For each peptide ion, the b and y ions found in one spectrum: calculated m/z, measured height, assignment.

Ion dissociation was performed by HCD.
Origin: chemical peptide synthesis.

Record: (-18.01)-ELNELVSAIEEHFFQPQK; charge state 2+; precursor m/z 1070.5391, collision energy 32
147.113/5%[y1] 225.123/5%[b2] 275.171/5%[y2] 339.166/42%[b3]
372.224/54%[y3] 468.209/100%[b4] 500.283/3%[y4] 581.293/42%[b5]
647.351/8%[y5] 680.361/13%[b6] 730.862/8%[y12^2] 767.393/3%[b7]
780.396/4%[y13^2] 794.420/7%[y6] 836.938/3%[y14^2] 931.478/13%[y7]
933.457/4%[b16^2] 1060.521/12%[y8] 1189.564/12%[y9] 1302.648/11%[y10]
1373.685/8%[y11] 1460.717/35%[y12] 1559.785/13%[y13] 1640.796/3%[b14]
1768.854/3%[b15]

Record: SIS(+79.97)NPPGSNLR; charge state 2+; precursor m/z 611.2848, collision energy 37
175.119/24%[y1] 201.123/19%[b2] 288.203/5%[y2] 322.180/14%[y6^2]
368.122/4%[b3] 370.706/42%[y7^2] 402.246/3%[y3] 489.278/4%[y4]
546.299/12%[y5] 643.352/92%[y6] 740.405/100%[y7] 854.448/9%[y8]

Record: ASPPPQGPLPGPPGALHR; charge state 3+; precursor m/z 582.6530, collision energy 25
159.076/8%[b2] 175.119/2%[y1] 325.690/2%[y6^2] 353.182/4%[b4]
374.217/62%[y7^2] 402.727/2%[y8^2] 451.254/100%[y9^2] 553.320/6%[y5]
584.833/4%[y12^2] 650.373/46%[y6] 697.389/17%[y14^2] 745.915/40%[y15^2]
747.426/15%[y7] 794.441/33%[y16^2] 804.448/12%[y8] 845.452/4%[b9]
901.500/15%[y9] 999.526/2%[b11]

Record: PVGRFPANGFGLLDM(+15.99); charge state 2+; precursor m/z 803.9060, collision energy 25
166.053/42%[y1] 197.128/14%[b2] 254.150/3%[b3] 281.080/100%[y2]
394.164/59%[y3] 410.251/17%[b4] 448.741/3%[b9^2] 507.248/9%[y4]
522.275/3%[b10^2] 550.785/26%[b11^2] 557.319/32%[b5] 564.270/23%[y5]
607.327/43%[b12^2] 654.372/4%[b6] 663.870/21%[b13^2] 705.845/7%[y13^2]
711.338/6%[y6] 721.383/70%[b14^2] 725.409/18%[b7] 755.380/3%[y14^2]
768.360/12%[y7] 839.452/24%[b8] 882.403/6%[y8] 896.474/9%[b9]
953.440/1%[y9] 1043.542/27%[b10] 1050.492/13%[y10] 1100.564/14%[b11]
1213.648/34%[b12] 1326.732/27%[b13] 1410.683/9%[y13] 1441.759/9%[b14]

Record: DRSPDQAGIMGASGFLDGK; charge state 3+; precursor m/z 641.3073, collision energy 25
147.113/2%[y1] 204.134/6%[y2] 319.161/7%[y3] 350.156/4%[b6^2]
359.167/1%[b3] 385.675/5%[b7^2] 414.186/21%[b8^2] 432.245/4%[y4]
470.728/29%[b9^2] 491.737/18%[y10^2] 536.248/8%[b10^2] 548.279/1%[y11^2]
564.759/13%[b11^2] 571.247/3%[b5] 579.314/5%[y5] 600.277/6%[b12^2]
636.335/27%[y6] 643.793/4%[b13^2] 699.306/9%[b6] 723.367/32%[y7]
770.343/12%[b7] 794.404/19%[y8] 827.364/74%[b8] 851.426/100%[y9]
940.448/62%[b9] 982.466/52%[y10] 1071.489/6%[b10] 1095.550/3%[y11]
1128.510/2%[b11] 1152.572/4%[y12] 1199.547/2%[b12]

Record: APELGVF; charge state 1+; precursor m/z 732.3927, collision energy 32
166.086/15%[y1] 169.097/34%[b2] 265.155/10%[y2] 298.140/100%[b3]
411.224/26%[b4] 567.314/38%[b6] 661.356/11%[y6]

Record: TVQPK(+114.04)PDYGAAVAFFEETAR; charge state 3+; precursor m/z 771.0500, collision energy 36
175.119/14%[y1] 201.123/32%[b2] 246.156/5%[y2] 329.182/21%[b3]
347.204/16%[y3] 476.246/20%[y4] 522.261/2%[b8^2] 605.289/30%[y5]
752.357/57%[y6] 899.426/78%[y7] 970.463/100%[y8] 1043.516/3%[b8]
1069.531/27%[y9] 1105.547/1%[y19^2] 1140.568/17%[y10] 1211.605/4%[y11]
1242.611/2%[b11] 1268.627/10%[y12] 1431.690/9%[y13] 1643.770/25%[y15]

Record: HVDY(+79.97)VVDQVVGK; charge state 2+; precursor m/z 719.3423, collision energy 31
147.113/55%[y1] 204.134/100%[y2] 237.135/83%[b2] 303.203/83%[y3]
352.162/16%[b3] 397.168/11%[b6^2] 402.271/14%[y4] 454.681/13%[b7^2]
518.710/20%[b8^2] 530.330/32%[y5] 568.245/16%[b9^2] 595.191/24%[b4]
645.357/22%[y6] 694.260/57%[b5] 744.425/19%[y7] 793.328/48%[b6]
843.493/5%[y8] 908.355/59%[b7] 1036.414/82%[b8] 1086.523/12%[y9]
1135.482/62%[b9] 1201.550/77%[y10] 1234.550/28%[b10] 1291.572/10%[b11]
1300.618/25%[y11]

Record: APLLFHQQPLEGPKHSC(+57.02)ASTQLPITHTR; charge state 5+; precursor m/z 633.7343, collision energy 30
169.097/11%[b2] 175.119/3%[y1] 257.640/3%[y4^2] 276.167/1%[y2]
282.181/5%[b3] 362.709/35%[y6^2] 395.265/2%[b4] 413.226/4%[y3]
419.251/4%[y7^2] 468.259/4%[b8^2] 514.273/23%[y4] 516.785/3%[b9^2]
627.357/11%[y5] 647.665/3%[b17^3] 671.344/5%[b18^3] 674.006/1%[y18^3]
700.355/4%[b19^3] 724.410/100%[y6] 734.037/3%[b20^3] 744.051/4%[y20^3]
776.723/4%[b21^3] 804.899/1%[y14^2] 807.451/1%[b7] 837.494/11%[y7]
935.510/5%[b8] 965.553/3%[y8] 970.994/3%[b17^2] 1006.512/3%[b18^2]
1010.505/2%[y18^2] 1164.581/1%[b21^2]

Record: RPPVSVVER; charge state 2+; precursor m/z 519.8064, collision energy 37
175.119/80%[y1] 254.161/4%[b2] 304.162/4%[y2] 393.229/11%[y7^2]
403.230/4%[y3] 432.751/1%[b8^2] 441.756/43%[y8^2] 450.282/4%[b4]
502.298/11%[y4] 537.314/10%[b5] 589.330/16%[y5] 636.383/29%[b6]
688.399/9%[y6] 735.451/20%[b7] 785.452/48%[y7] 864.494/35%[b8]
882.504/100%[y8]

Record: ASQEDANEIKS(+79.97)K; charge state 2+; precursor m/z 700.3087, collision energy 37
147.113/28%[y1] 159.076/100%[b2] 287.135/46%[b3] 314.111/44%[y2]
416.178/52%[b4] 442.206/32%[y3] 531.205/35%[b5] 602.242/22%[b6]
627.256/26%[b11^2] 798.376/22%[y6] 845.327/43%[b8] 869.413/78%[y7]
984.440/29%[y8] 1113.482/26%[y9]

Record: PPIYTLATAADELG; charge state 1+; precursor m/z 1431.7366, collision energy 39
189.123/4%[y2] 195.113/24%[b2] 308.197/100%[b3] 471.260/91%[b4]
572.308/51%[b5] 685.392/20%[b6] 756.429/18%[b7] 857.477/5%[b8]

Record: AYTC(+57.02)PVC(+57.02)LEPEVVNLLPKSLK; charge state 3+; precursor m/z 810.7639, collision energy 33
147.113/9%[y1] 235.108/42%[b2] 260.197/4%[y2] 336.155/20%[b3]
347.229/13%[y3] 456.797/2%[y8^2] 475.324/3%[y4] 496.186/3%[b4]
555.866/2%[y10^2] 572.377/100%[y5] 668.914/18%[y12^2] 685.461/28%[y6]
692.307/4%[b6] 733.435/3%[y13^2] 798.545/13%[y7] 852.338/3%[b7]
869.992/5%[y15^2] 912.588/30%[y8] 965.422/3%[b8] 968.053/10%[y17^2]
1011.656/21%[y9] 1048.068/2%[y18^2] 1094.464/5%[b9] 1110.724/9%[y10]
1142.589/2%[b20^2] 1239.767/3%[y11] 1336.820/63%[y12] 1465.862/9%[y13]
1578.947/5%[y14] 1738.977/4%[y15]

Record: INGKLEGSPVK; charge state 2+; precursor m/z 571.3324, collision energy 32
147.113/40%[y1] 228.134/24%[b2] 246.181/5%[y2] 285.156/8%[b3]
343.234/25%[y3] 413.251/4%[b4] 429.258/8%[y8^2] 430.266/5%[y4]
448.745/5%[b9^2] 457.769/29%[y9^2] 487.287/30%[y5] 514.790/100%[y10^2]
526.335/8%[b5] 616.330/36%[y6] 655.377/7%[b6] 712.399/3%[b7]
729.414/77%[y7] 799.431/13%[b8] 857.509/12%[y8] 914.531/61%[y9]
995.552/7%[b10] 1028.573/17%[y10]